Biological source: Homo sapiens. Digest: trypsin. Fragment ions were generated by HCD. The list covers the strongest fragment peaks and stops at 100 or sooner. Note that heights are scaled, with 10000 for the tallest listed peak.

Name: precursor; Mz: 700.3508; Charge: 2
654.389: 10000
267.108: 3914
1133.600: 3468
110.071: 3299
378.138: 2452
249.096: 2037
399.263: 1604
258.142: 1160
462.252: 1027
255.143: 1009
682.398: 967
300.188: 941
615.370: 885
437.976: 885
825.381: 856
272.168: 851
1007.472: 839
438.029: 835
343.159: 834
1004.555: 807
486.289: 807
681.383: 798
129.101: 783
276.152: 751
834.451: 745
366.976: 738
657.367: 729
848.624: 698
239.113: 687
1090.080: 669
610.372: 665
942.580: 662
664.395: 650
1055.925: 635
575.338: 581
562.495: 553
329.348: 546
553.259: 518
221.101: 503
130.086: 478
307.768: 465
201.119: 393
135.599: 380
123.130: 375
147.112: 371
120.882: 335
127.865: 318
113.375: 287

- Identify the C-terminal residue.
  It is lysine (K).

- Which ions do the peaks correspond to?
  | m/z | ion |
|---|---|
| 147.11 | y1 |
| 276.15 | y2 |
| 462.25 | y4 |
| 575.34 | y5 |
| 834.45 | y8 |
| 1004.56 | y10 |
| 1133.60 | y11 |
| 267.11 | b2 |
| 825.38 | b8 |
| 129.10 | y1-18 |
| 130.09 | y1-17 |
| 258.14 | y2-18 |
| 249.10 | b2-18 |
| 378.14 | b3-18 |
| 1007.47 | b10-18 |
| 239.11 | a2 |
| 300.19 | internal-LSV |
| 110.07 | imm(H) |

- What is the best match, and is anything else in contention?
  HEQ[Deamidated]GLSTALSVEK
P(correct): 0.99

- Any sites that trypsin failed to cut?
  The peptide contains none.

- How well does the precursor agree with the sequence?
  -8.6 ppm, based on a calculated m/z of 700.3568.